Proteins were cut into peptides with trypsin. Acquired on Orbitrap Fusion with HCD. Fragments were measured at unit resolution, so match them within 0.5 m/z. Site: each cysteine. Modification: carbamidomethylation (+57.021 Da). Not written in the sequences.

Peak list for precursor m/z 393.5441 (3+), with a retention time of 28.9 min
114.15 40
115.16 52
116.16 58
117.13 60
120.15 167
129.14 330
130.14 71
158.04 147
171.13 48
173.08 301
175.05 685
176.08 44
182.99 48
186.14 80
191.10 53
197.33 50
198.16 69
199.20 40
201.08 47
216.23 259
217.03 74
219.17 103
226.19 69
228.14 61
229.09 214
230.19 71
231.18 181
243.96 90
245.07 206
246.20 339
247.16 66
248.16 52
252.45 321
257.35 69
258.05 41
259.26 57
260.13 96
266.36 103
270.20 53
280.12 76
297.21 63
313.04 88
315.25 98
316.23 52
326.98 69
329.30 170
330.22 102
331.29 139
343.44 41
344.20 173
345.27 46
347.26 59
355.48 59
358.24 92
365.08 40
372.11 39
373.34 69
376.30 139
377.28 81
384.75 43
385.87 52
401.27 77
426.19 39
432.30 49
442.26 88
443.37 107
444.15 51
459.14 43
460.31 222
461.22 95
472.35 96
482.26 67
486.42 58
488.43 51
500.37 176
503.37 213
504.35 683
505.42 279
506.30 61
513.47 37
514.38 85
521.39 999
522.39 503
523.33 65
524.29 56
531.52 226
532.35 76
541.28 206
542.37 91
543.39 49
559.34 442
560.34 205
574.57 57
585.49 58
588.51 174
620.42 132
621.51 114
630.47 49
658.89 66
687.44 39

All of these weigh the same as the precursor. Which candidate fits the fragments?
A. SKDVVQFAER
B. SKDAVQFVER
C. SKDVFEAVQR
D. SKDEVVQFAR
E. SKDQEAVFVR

It is D, SKDEVVQFAR.

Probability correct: 99%
Fragment ions:
120.15,imm. F
175.05,y1
198.16,b2-H2O
216.23,b2
246.20,y2
331.29,b3
376.30,y3-NH3
442.26,b4-H2O
460.31,b4
461.22,b4 isotope
504.35,y4-NH3
505.42,y4-NH3 isotope
521.39,y4
559.34,b5
560.34,b5 isotope
620.42,y5